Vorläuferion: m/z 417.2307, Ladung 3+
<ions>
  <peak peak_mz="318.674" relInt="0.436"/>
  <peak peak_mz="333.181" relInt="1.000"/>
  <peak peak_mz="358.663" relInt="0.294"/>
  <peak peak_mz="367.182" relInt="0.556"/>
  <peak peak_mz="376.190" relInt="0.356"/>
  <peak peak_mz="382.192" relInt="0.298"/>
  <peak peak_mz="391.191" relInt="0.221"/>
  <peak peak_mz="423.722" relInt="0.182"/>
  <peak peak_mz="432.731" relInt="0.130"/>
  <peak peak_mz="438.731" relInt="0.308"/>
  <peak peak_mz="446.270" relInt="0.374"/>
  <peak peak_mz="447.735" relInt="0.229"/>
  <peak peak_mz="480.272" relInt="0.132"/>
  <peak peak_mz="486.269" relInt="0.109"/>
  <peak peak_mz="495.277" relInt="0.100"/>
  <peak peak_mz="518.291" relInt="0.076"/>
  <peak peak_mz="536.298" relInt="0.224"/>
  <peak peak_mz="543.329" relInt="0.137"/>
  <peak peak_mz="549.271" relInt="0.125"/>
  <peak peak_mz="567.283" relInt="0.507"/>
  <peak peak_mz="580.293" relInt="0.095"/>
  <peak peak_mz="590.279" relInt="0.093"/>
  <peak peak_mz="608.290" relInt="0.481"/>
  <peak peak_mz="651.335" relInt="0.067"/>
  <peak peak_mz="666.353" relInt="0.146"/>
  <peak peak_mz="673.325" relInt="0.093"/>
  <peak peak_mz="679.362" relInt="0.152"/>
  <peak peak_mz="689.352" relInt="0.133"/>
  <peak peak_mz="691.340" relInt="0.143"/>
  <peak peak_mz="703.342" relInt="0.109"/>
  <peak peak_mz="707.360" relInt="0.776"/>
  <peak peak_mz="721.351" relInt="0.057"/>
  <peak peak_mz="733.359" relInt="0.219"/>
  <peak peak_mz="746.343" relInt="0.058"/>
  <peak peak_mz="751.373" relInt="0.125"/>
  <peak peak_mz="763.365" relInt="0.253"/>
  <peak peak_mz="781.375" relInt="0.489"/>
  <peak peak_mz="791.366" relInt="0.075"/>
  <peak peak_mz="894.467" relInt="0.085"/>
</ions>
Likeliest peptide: EIIIDVPLASR and an aluminium ion in place of three protons (+23.958 Da), position not fixed by the fragments (high, 90%)
Precursor neutral mass: 1248.670 Da
Peak assignments:
| m/z | ion |
|---|---|
| 333.181 | y(3) +ASR |
| 446.270 | y(4) +L |
| 543.329 | y(5) +P |
| 781.375 | y(7) +D[Cation:Al]V |
| 391.191 | y(7)++ |
| 894.467 | y(8) +I |
| 447.735 | y(8)++ |
| 608.290 | b(5) |
| 707.360 | b(6) +V |
| 763.365 | y(7)-H2O |
| 382.192 | y(7)-H2O++ |
| 438.731 | y(8)-H2O++ |
| 495.277 | y(9)-H2O++ |
| 590.279 | b(5)-H2O |
| 689.352 | b(6)-H2O |
| 580.293 | a(5) |
| 679.362 | a(6) |

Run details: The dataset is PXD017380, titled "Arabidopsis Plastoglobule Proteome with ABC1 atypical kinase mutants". Source organism: Arabidopsis thaliana. The sample: strain: Col-0; time: 2.5 weeks growth; medium: soil, 16 hour photoperiod. enzyme=trypsin. Tandem mass spectra were obtained on Q Exactive.